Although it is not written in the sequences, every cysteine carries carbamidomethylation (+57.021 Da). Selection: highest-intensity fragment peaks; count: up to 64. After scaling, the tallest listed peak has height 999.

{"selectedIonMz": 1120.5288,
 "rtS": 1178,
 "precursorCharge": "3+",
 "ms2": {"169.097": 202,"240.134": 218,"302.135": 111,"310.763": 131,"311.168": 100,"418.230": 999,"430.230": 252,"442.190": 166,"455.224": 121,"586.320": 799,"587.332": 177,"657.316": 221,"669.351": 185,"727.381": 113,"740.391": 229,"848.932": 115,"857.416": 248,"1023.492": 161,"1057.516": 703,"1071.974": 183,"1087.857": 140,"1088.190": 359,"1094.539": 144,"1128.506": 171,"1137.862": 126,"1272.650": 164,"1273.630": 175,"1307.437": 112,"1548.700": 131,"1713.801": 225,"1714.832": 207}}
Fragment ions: 169.10 = int. AP; 240.13 = int. APA; 302.14 = int. TEA; 311.17 = int. APAA; 418.23 = y4; 430.23 = b4; 442.19 = int. PAASD; 586.32 = y6; 669.35 = b7; 740.39 = b8; 857.42 = y18 2+; 1023.49 = b11; 1057.52 = y11; 1087.86 = parent-H3PO4 3+; 1088.19 = parent-H3PO4 3+ M+1; 1094.54 = b12; 1272.65 = y13; 1713.80 = y18
Likeliest peptide: KTEAPAAAGPEAKS[Phospho]DAAPAASDSKPSSAEPAPSSK
Match confidence: 0.85
Modifications: phosphorylation on S14
Formula: C137H224N39O57P
Theoretical neutral mass: 3358.5566 Da
Error: +2.4 ppm
Explained intensity: 73%
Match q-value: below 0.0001
From protein: Brain acid soluble protein 1 (Basp1, Q91XV3)
Location: 147-181
Observed mass: 3358.565 Da

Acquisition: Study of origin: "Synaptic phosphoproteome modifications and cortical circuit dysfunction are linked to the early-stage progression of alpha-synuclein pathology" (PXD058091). Derived from Mus musculus. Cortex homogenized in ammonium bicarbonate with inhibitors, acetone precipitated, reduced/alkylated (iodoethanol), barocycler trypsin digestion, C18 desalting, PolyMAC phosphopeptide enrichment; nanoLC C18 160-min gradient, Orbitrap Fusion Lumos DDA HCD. Experimental condition: strain: C57; material: sensorimotor cortex homogenate; treatment: alpha-synuclein preformed fibrils; time: 3 months post-injection; extract: phosphopeptide enrichment (PolyMAC). The proteins were cleaved with trypsin. Recorded with HCD fragmentation (instrument: Orbitrap Fusion Lumos).